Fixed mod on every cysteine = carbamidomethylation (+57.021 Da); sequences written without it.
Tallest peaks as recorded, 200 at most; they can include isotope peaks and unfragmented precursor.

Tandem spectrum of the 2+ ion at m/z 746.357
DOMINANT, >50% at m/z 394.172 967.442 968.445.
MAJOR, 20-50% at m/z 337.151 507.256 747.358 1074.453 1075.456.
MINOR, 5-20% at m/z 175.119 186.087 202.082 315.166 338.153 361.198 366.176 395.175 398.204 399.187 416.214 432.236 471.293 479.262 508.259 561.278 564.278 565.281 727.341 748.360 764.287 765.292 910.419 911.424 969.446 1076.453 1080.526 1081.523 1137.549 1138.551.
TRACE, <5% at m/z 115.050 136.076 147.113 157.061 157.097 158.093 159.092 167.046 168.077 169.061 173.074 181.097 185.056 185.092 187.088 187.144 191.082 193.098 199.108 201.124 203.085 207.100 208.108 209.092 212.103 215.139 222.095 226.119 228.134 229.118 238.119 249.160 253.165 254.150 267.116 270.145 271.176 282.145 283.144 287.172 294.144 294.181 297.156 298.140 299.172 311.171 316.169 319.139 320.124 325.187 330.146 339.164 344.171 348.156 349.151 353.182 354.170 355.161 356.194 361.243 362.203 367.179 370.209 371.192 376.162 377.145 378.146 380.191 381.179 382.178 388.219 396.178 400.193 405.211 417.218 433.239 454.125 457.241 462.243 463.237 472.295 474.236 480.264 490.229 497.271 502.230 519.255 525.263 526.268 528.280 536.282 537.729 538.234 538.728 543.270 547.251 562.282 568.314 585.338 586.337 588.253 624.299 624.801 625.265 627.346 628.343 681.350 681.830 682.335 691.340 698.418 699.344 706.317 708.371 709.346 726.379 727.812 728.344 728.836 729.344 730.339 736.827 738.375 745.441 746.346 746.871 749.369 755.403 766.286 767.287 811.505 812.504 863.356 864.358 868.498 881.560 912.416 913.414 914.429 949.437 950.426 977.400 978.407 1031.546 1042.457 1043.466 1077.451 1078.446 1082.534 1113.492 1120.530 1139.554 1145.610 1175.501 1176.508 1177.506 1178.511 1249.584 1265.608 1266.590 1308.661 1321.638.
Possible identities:
- EPQGLGYWEAWR, 0.99
Mods: none
Bond coverage: 10 of 11
Neutral mass: 1490.699 Da
What each peak is:
136.076 → imm(Y)
158.093 → y_1-NH3
159.092 → imm(W)
175.119 → y_1
186.087 → internal-QG
199.108 → a_2
209.092 → b_2-H2O
226.119 → internal-PQ
228.134 → internal-GLG
299.172 → internal-QGL
337.151 → b_3-H2O
338.153 → b_3-H2O 13C
344.171 → y_2-NH3
355.161 → b_3
356.194 → internal-QGLG
361.198 → y_2
362.203 → y_2 13C
394.172 → b_4-H2O
395.175 → b_4-H2O 13C
396.178 → b_4-H2O 13C2
432.236 → y_3
433.239 → y_3 13C
497.271 → a_5
507.256 → b_5-H2O
508.259 → b_5-H2O 13C
525.263 → b_5
526.268 → b_5 13C
543.270 → y_4-H2O
561.278 → y_4
562.282 → y_4 13C
564.278 → b_6-H2O
565.281 → b_6-H2O 13C
624.299 → y_10-H2O++
624.801 → y_10-H2O++ 13C
681.830 → y_11++
727.341 → b_7-H2O
728.344 → b_7-H2O 13C
729.344 → b_7-H2O 13C2
910.419 → y_6
911.424 → y_6 13C
913.414 → b_8-H2O
949.437 → y_7-H2O
967.442 → y_7
968.445 → y_7 13C
969.446 → y_7 13C2
1042.457 → b_9-H2O
1043.466 → b_9-H2O 13C
1080.526 → y_8
1081.523 → y_8 13C
1082.534 → y_8 13C2
1113.492 → b_10-H2O
1120.530 → y_9-NH3
1137.549 → y_9
1138.551 → y_9 13C
1139.554 → y_9 13C2
1265.608 → y_10

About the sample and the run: Taxon: Homo sapiens. Fragmentation used: HCD.